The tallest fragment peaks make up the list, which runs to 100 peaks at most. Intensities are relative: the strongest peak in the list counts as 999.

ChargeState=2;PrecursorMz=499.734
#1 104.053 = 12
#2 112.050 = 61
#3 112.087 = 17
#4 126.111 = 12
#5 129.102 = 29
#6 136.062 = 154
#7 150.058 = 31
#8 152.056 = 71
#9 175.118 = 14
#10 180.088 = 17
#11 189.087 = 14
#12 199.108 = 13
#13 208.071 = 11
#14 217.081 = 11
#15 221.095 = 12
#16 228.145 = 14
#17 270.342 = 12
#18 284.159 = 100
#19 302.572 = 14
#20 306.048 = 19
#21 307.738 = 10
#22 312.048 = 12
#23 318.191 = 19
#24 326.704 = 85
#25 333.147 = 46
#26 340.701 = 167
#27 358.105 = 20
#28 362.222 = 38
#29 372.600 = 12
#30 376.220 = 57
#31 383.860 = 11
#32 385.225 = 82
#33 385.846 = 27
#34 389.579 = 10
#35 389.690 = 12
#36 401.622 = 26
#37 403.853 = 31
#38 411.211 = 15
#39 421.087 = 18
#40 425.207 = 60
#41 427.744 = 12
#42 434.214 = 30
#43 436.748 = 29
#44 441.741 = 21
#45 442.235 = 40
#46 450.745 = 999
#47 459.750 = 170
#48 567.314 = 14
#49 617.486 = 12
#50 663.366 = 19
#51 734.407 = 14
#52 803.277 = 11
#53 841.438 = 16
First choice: no reliable match
Measured neutral mass: 997.453 Da

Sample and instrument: Species in the dataset: Saccharomyces cerevisiae and Homo sapiens. Sample conditions: extract: phosphopeptides (Fe(III)-IMAC enrichment). Data acquired on Orbitrap Fusion Lumos.